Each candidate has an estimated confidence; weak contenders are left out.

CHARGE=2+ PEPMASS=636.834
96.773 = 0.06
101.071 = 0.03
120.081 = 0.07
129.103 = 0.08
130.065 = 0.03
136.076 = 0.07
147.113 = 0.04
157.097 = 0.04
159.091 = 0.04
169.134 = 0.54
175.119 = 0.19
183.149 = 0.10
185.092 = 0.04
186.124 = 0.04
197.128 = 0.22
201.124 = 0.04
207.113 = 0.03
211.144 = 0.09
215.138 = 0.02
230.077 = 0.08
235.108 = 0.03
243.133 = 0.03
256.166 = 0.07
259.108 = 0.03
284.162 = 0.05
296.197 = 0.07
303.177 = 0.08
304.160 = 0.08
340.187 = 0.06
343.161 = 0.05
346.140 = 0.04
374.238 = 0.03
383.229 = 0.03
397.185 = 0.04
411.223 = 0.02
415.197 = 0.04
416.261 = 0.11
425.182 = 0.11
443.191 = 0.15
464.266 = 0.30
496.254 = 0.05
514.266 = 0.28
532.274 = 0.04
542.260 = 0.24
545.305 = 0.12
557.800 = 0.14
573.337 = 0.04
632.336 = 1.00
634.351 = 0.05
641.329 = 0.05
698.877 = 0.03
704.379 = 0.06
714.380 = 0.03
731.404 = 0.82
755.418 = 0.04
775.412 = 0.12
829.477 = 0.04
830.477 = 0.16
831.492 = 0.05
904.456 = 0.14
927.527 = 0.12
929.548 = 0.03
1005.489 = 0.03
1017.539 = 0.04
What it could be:
1. (-17.03)-QFSPVVSELQR (prob. 0.99)
Formula: C57H89N15O18
Theoretical neutral mass: 1271.6510 Da
Cleavages seen: 9 of 10
Order not shown by the fragments: Q1-F2
Peak identities: 175.12 = y1, 303.18 = y2, 416.26 = y3, 545.31 = y4, 632.34 = y5, 731.40 = y6, 830.48 = y7, 927.53 = y8, 464.27 = y8 2+, 259.11 = b2, 346.14 = b3, 443.19 = b4, 542.26 = b5, 641.33 = b6, 714.38 = y6-NH3, 425.18 = b4-H2O, 415.20 = a4, 514.27 = a5, 157.10 = internal SP-CO, 169.13 = internal PV-CO, 185.09 = internal SP, 197.13 = internal PV, 207.11 = internal FS-CO, 215.14 = internal EL-CO, 235.11 = internal FS, 243.13 = internal EL, 284.16 = internal SPV, 296.20 = internal PVV, 383.23 = internal SPVV, 101.07 = imm. Q, 120.08 = imm. F

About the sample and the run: The digestion used trypsin. How were the spectra acquired? On Q Exactive, using HCD.